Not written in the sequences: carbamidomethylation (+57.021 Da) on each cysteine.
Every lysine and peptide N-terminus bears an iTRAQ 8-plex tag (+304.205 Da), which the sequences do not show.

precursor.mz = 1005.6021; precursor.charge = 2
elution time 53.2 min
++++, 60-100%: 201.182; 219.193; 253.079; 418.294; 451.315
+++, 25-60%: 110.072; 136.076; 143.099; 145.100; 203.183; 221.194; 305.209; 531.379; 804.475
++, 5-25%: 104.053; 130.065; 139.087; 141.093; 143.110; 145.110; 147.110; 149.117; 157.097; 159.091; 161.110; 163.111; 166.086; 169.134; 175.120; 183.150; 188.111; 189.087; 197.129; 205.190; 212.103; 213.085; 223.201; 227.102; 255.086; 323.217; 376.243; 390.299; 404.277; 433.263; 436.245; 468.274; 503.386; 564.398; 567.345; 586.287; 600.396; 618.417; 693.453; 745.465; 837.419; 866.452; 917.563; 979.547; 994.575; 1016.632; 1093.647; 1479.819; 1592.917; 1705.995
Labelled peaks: a1+ (390.299), b1+ (418.294), y1+ (451.315), a2+ (503.386), b2+ (531.379), y2+ (564.398), b3-H2O+ (600.396), b3+ (618.417), y3+ (693.453), b5+ (804.475), b6+ (917.563), y6+ (994.575), b7+ (1016.632), y7+ (1093.647), y11+ (1479.819), y12+ (1592.917)
Leading candidate: ILSADLVTAEELK, 99%
PTMs: only the fixed ones; Formula: C76[13C]14H156N20[15N]2O28; Backbone bonds with an ion: 9 of 12; Protein: Pyruvate dehydrogenase E1 component subunit alpha (C7M84_005496, A0A3R7SUP0); Residues: 327-339; Taxon: Penaeus vannamei; Observed mass: 2009.190 Da; Order taken from the database: A4-D5, T8-E10

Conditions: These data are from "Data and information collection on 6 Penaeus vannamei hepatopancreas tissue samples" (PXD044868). Species sampled: Penaeus vannamei. Experimental condition: material: hepatopancreas; treatment: white spot syndrome virus infection; time: 12 h post infection. The protease used was trypsin. Recorded on Q Exactive HF.